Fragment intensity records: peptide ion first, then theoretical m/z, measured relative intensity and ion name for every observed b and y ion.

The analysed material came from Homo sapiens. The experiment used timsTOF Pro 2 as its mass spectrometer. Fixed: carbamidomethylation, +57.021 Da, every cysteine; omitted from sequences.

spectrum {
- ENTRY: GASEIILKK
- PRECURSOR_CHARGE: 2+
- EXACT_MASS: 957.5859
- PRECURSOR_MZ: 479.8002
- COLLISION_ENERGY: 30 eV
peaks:
388.292 78 <y(3)>
501.376 87 <y(4)>
614.460 59 <y(5)>
684.393 100 <b(7)>
743.503 44 <y(6)>
830.535 29 <y(7)>
}

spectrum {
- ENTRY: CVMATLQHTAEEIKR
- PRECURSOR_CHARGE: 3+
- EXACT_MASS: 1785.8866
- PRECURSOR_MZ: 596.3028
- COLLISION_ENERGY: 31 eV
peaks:
260.106 35 <b(2)>
391.147 100 <b(3)>
416.298 29 <y(3)>
462.184 24 <b(4)>
492.267 43 <y(8)^2+>
545.341 42 <y(4)>
563.232 31 <b(5)>
612.838 35 <y(10)^2+>
663.362 54 <y(11)^2+>
674.383 29 <y(5)>
676.316 67 <b(6)>
698.881 42 <y(12)^2+>
745.420 34 <y(6)>
764.401 47 <y(13)^2+>
813.935 35 <y(14)^2+>
846.468 32 <y(7)>
983.527 34 <y(8)>
1111.585 44 <y(9)>
}

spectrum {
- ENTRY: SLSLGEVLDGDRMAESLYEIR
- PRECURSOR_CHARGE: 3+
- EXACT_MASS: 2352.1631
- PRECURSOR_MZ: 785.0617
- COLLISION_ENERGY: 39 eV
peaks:
288.155 35 <b(3)>
288.203 63 <y(2)>
458.261 49 <b(5)>
580.309 54 <y(4)>
634.327 41 <y(10)^2+>
686.372 80 <b(7)>
693.393 43 <y(5)>
720.351 39 <y(12)^2+>
722.859 56 <b(14)^2+>
777.865 44 <y(13)^2+>
780.425 65 <y(6)>
834.406 74 <y(14)^2+>
883.941 46 <y(15)^2+>
909.468 19 <y(7)>
914.483 43 <b(9)>
948.462 50 <y(16)^2+>
971.504 100 <b(10)>
976.973 63 <y(17)^2+>
980.505 19 <y(8)>
1033.491 35 <b(19)^2+>
1033.515 42 <y(18)^2+>
1077.031 97 <y(19)^2+>
1242.632 81 <b(12)>
}

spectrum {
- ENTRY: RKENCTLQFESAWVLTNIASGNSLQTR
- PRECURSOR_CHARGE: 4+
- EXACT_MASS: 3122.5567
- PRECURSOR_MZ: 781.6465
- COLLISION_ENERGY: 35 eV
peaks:
467.241 67 <y(9)^2+>
517.309 40 <y(4)>
589.293 80 <b(9)^2+>
604.341 52 <y(5)>
688.320 55 <b(5)>
718.384 49 <y(6)>
775.406 16 <y(7)>
825.888 85 <b(13)^2+>
862.438 100 <y(8)>
875.422 57 <b(14)^2+>
902.451 36 <b(7)>
909.479 39 <y(17)^2+>
931.965 48 <b(15)^2+>
933.475 45 <y(9)>
1030.510 16 <b(8)>
1039.510 23 <b(17)^2+>
1047.534 42 <y(19)^2+>
1096.052 45 <b(18)^2+>
1160.602 68 <y(11)>
1261.650 49 <y(12)>
}

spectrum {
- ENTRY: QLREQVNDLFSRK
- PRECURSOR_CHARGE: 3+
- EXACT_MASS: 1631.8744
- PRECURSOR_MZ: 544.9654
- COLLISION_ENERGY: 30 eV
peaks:
264.150 19 <b(4)^2+>
325.703 52 <y(5)^2+>
328.180 50 <b(5)^2+>
383.216 41 <y(6)^2+>
390.246 70 <y(3)>
398.251 50 <b(3)>
440.238 46 <y(7)^2+>
492.249 30 <b(8)^2+>
527.294 27 <b(4)>
537.314 100 <y(4)>
548.791 50 <b(9)^2+>
618.323 43 <y(10)^2+>
622.325 30 <b(10)^2+>
650.398 52 <y(5)>
655.352 42 <b(5)>
696.373 59 <y(11)^2+>
743.892 36 <b(12)^2+>
752.915 31 <y(12)^2+>
754.421 40 <b(6)>
765.425 33 <y(6)>
868.464 26 <b(7)>
879.468 33 <y(7)>
978.537 24 <y(8)>
983.490 50 <b(8)>
1096.575 35 <b(9)>
}

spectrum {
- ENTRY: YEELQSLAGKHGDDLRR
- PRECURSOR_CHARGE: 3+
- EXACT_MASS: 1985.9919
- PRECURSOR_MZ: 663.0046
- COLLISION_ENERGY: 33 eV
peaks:
293.113 39 <b(2)>
366.193 47 <y(6)^2+>
422.156 75 <b(3)>
434.723 37 <y(7)^2+>
444.304 23 <y(3)>
498.770 37 <y(8)^2+>
527.281 38 <y(9)^2+>
535.240 39 <b(4)>
559.331 24 <y(4)>
562.800 88 <y(10)^2+>
619.342 51 <y(11)^2+>
657.328 27 <b(12)^2+>
662.858 97 <y(12)^2+>
663.298 39 <b(5)>
674.358 27 <y(5)>
726.887 100 <y(13)^2+>
731.379 17 <y(6)>
750.330 19 <b(6)>
783.429 52 <y(14)^2+>
847.950 100 <y(15)^2+>
868.438 22 <y(7)>
906.947 16 <b(16)^2+>
912.472 37 <y(16)^2+>
1119.568 18 <b(10)>
}

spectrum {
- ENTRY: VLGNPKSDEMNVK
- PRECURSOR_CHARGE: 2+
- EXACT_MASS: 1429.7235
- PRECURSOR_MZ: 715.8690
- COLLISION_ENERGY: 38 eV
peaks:
213.160 32 <b(2)>
246.181 30 <y(2)>
270.181 26 <b(3)>
360.224 36 <y(3)>
384.224 100 <b(4)>
481.277 32 <b(5)>
491.265 21 <y(4)>
609.372 29 <b(6)>
620.307 60 <y(5)>
696.404 16 <b(7)>
735.334 43 <y(6)>
811.431 24 <b(8)>
822.366 51 <y(7)>
940.473 25 <b(9)>
950.461 18 <y(8)>
1047.514 76 <y(9)>
1071.514 56 <b(10)>
1161.557 25 <y(10)>
1185.557 34 <b(11)>
1218.578 21 <y(11)>
1284.625 8 <b(12)>
1331.662 17 <y(12)>
}